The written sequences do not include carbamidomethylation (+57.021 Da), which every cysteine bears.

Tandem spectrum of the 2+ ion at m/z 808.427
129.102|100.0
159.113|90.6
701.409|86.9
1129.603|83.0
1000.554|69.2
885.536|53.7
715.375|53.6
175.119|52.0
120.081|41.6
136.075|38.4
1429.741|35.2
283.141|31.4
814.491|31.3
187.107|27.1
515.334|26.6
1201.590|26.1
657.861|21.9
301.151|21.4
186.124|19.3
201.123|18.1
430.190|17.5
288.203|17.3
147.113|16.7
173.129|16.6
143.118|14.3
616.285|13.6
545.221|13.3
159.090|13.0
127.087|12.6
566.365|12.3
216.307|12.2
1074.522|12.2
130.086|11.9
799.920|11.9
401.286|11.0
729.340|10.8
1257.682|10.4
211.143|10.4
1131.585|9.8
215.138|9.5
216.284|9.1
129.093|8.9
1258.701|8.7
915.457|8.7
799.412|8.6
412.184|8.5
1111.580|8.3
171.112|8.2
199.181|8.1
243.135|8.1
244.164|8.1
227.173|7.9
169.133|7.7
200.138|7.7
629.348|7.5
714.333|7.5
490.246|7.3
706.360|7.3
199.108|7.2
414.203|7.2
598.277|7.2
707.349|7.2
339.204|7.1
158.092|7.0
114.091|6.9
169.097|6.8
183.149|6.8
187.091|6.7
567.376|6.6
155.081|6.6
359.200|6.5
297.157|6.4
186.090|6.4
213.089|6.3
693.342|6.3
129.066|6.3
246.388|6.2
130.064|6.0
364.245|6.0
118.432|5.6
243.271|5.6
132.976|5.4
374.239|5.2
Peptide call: SVN(deam)GKEDAIWNLLR (probable)
PTMs: deamidation on N3; Theoretical neutral mass: 1614.8366 Da; Explained intensity: 57%; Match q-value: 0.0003; Protein: Lactotransferrin (LTF, P02788); Taxon: Homo sapiens
Fragment assignments: 158.092 -> y1-NH3, 159.090 -> immonium W, 159.113 -> a2, 169.097 -> b2-H2O, 175.119 -> y1, 186.124 -> internal GK, 187.107 -> b2, 199.181 -> internal LL-CO, 227.173 -> internal LL, 288.203 -> y2, 301.151 -> internal N(deam)GK, 401.286 -> y3, 430.190 -> internal N(deam)GKE, 515.334 -> y4, 598.277 -> b6-H2O, 616.285 -> b6, 629.348 -> y10^2, 657.861 -> y11^2, 701.409 -> y5, 706.360 -> y12-H2O^2, 715.375 -> y12^2, 799.412 -> precursor-H2O^2, 799.920 -> precursor-NH3^2, 814.491 -> y6, 885.536 -> y7, 915.457 -> b9, 1000.554 -> y8, 1111.580 -> y9-H2O, 1129.603 -> y9, 1257.682 -> y10, 1429.741 -> y12

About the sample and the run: This one is from Homo sapiens. Recorded for this sample: material: wound fluid; clinical group: fingertip amputation wound; treatment: silicone finger cap. Proteins were subjected to digestion with trypsin. Spectra were acquired on Q Exactive HF.